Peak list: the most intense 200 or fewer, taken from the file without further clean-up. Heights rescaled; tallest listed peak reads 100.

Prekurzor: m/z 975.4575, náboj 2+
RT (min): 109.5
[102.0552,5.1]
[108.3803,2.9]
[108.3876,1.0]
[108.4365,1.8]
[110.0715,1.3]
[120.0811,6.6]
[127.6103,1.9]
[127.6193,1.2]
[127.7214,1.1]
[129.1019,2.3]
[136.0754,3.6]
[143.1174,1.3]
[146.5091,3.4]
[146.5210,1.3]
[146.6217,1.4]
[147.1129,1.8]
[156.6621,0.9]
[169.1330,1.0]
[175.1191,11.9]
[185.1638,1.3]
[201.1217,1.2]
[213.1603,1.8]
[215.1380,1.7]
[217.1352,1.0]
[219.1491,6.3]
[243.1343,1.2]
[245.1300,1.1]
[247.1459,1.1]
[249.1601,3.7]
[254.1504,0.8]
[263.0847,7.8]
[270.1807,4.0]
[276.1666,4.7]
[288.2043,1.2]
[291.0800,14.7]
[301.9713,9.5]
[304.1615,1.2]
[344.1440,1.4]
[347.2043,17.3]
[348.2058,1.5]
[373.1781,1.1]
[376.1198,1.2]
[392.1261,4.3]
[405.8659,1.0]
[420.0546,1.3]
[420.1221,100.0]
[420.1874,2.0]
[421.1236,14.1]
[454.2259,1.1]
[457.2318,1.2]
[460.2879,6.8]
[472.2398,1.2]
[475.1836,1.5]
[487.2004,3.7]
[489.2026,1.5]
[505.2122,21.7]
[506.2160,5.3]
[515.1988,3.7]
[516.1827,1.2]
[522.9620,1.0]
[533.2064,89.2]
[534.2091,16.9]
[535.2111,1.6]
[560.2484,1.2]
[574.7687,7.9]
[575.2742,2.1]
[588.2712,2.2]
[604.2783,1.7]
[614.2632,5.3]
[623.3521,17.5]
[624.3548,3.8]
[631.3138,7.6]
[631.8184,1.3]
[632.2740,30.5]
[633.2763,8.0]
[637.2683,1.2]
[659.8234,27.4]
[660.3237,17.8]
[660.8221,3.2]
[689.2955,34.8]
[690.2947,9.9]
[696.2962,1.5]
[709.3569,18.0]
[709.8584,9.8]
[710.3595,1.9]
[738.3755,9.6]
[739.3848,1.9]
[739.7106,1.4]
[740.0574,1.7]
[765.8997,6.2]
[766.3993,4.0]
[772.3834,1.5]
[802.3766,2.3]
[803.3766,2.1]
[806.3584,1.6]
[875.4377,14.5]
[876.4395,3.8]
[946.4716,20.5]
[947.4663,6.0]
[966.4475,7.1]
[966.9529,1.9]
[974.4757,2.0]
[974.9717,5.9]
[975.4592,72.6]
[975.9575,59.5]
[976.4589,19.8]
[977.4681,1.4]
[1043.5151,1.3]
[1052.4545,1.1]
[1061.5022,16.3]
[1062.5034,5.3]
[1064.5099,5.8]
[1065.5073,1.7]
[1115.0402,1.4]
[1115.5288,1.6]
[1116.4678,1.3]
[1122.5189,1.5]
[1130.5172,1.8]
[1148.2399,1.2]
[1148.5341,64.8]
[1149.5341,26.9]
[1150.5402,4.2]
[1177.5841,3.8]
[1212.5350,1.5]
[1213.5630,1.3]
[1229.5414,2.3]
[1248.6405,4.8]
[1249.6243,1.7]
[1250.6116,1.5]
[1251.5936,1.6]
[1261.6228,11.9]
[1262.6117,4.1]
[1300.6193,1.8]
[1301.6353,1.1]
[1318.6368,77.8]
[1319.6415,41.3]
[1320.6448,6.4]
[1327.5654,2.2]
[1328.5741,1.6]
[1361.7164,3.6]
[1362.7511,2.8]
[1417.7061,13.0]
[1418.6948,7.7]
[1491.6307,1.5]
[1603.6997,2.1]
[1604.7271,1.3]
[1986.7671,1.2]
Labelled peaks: y1 = 175.1191 | y2 = 276.1666 | y3 = 347.2043 | y4 = 460.2879 | y5 = 623.3521 | y6 = 738.3755 | y7 = 875.4377 | y8 = 946.4716 | y9 = 1061.5022 | y10 = 1148.5341 | y10^2 = 574.7687 | y11 = 1261.6228 | y11^2 = 631.3138 | y12 = 1318.6368 | y12^2 = 659.8234 | y13 = 1417.7061 | y13^2 = 709.3569 | y14^2 = 765.8997 | b2 = 291.0800 | b3 = 420.1221 | b4 = 533.2064 | b5 = 632.2740 | b6 = 689.2955 | b7 = 802.3766 | b11 = 1212.5350 | b12 = 1327.5654 | b14 = 1603.6997 | y10-18 = 1130.5172 | y12-18 = 1300.6193 | b4-18 = 515.1988 | b5-18 = 614.2632 | a2 = 263.0847 | a3 = 392.1261 | a4 = 505.2122 | a5 = 604.2783 | precursor-18^2 = 966.4475 | precursor^2 = 975.4592 | internal LV-28 = 185.1638 | internal IS = 201.1217 | internal LV = 213.1603 | internal EL-28 = 215.1380 | internal EL = 243.1343 | internal LVG = 270.1807 | E immonium = 102.0552 | H immonium = 110.0715 | F immonium = 120.0811 | Y immonium = 136.0754 | y3 13C = 348.2058 | b3 13C = 421.1236 | a4 13C = 506.2160 | b4 13C = 534.2091 | b4 13C2 = 535.2111 | y10^2 13C = 575.2742 | y5 13C = 624.3548 | y11^2 13C = 631.8184 | b5 13C = 633.2763 | y12^2 13C = 660.3237 | y12^2 13C2 = 660.8221 | b6 13C = 690.2947 | y13^2 13C = 709.8584 | y13^2 13C2 = 710.3595 | y6 13C = 739.3848 | y14^2 13C = 766.3993 | b7 13C = 803.3766 | y7 13C = 876.4395 | precursor-18^2 13C = 966.9529 | precursor^2 13C = 975.9575 | precursor^2 13C2 = 976.4589 | y9 13C = 1062.5034 | y10 13C = 1149.5341 | y10 13C2 = 1150.5402 | y12 13C = 1319.6415 | y12 13C2 = 1320.6448 | b12 13C = 1328.5741
Putative peptide: C[Pyro-carbamidomethyl]FELVGISDAHDYLATR
Match confidence: very low
Alternative assignments: C[Pyro-carbamidomethyl]FELVGISDAHDYIATR (very low)
Neutral mass: 1948.900 Da

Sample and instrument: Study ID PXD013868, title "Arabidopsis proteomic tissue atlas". Species sampled: Arabidopsis thaliana. Sample conditions: strain: Columbia-0; genotype: wild type. Protein cleavage by trypsin. Acquired on Q Exactive HF with HCD.